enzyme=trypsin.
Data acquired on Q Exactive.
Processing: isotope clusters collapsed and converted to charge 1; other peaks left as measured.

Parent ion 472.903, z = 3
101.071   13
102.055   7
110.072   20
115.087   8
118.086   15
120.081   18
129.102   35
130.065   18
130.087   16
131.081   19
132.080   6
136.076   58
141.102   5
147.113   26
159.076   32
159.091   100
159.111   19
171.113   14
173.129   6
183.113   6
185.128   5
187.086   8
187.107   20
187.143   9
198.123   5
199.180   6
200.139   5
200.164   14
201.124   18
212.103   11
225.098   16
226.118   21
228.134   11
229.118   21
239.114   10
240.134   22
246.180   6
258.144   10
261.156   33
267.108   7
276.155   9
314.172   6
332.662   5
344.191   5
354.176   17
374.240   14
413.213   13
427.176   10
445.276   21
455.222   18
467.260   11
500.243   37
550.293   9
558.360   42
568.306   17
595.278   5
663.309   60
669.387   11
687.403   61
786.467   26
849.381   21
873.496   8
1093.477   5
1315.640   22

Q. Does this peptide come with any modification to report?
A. No, there is none to report.

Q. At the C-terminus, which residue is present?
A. Lysine (K).

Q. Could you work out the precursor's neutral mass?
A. 1415.687 Da. Working: subtract the proton mass 1.00728 from the m/z, then multiply by 3.

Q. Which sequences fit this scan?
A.
* TPQQLWYSHEK - near certain

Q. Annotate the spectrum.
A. imm Q = 101.071; imm E = 102.055; imm H = 110.072; y1-H2O+ = 129.102; y1-NH3+ = 130.087; imm Y = 136.076; y1+ = 147.113; imm W = 159.091; a2+ = 171.113; y2-H2O+ = 258.144; y2+ = 276.155; int. PQQ = 354.176; y3+ = 413.213; b4+ = 455.222; int. PQQL = 467.260; y4+ = 500.243; b5-H2O+ = 550.293; b5+ = 568.306; y5+ = 663.309; y6+ = 849.381; y10+ = 1315.640

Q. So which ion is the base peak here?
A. m/z 159.091 is imm W: the immonium ion of tryptophan.

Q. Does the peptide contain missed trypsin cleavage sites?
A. No, none.

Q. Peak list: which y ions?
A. y1, y2, y3, y4, y5, y6 and y10.